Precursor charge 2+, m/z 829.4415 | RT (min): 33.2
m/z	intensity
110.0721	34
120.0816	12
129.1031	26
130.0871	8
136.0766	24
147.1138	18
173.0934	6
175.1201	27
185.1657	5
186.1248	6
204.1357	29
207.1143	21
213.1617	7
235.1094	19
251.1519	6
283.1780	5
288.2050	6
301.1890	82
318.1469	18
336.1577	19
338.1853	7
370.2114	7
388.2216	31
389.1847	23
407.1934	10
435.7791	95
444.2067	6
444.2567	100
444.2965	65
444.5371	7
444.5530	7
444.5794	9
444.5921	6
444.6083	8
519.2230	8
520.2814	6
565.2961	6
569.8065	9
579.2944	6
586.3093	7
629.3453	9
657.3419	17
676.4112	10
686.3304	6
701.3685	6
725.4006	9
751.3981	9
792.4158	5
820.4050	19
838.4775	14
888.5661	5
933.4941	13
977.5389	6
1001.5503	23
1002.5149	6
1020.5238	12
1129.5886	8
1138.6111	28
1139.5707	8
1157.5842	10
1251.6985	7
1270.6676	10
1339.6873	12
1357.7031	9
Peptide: AYTALHYLSHLSPGK
Est. probability: 99%
Elemental formula: C77H116N20O21 | Measured neutral mass: 1656.868 Da
Fragment ions:
m/z 110.0721: imm(H)
m/z 129.1031: y1-H2O
m/z 130.0871: y1-NH3
m/z 136.0766: imm(Y)
m/z 147.1138: y1
m/z 173.0934: int(TA)
m/z 186.1248: y2-H2O
m/z 204.1357: y2
m/z 207.1143: a2
m/z 235.1094: b2
m/z 251.1519: int(LH)
m/z 283.1780: y3-H2O
m/z 301.1890: y3
m/z 318.1469: b3-H2O
m/z 336.1577: b3
m/z 338.1853: int(LSH)
m/z 370.2114: y4-H2O
m/z 388.2216: y4
m/z 389.1847: b4-H2O
m/z 407.1934: b4
m/z 520.2814: b5
m/z 569.8065: y10²⁺
m/z 579.2944: b10²⁺
m/z 629.3453: a6
m/z 657.3419: b6
m/z 725.4006: y7
m/z 820.4050: b7
m/z 838.4775: y8
m/z 933.4941: b8
m/z 1001.5503: y9
m/z 1002.5149: b9-H2O
m/z 1020.5238: b9
m/z 1129.5886: a10
m/z 1138.6111: y10
m/z 1139.5707: b10-H2O
m/z 1157.5842: b10
m/z 1251.6985: y11
m/z 1270.6676: b11
m/z 1339.6873: b12-H2O
m/z 1357.7031: b12

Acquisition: The material is from Homo sapiens. The sample: clinical group: histologically normal; time: fetal; material: testis; extract: SDS-PAGE gel protein fractionation; method: gel fractionation, LTQ Orbitrap Velos; fraction: 13. Proteins were digested with trypsin. Spectra were acquired by HCD fragmentation.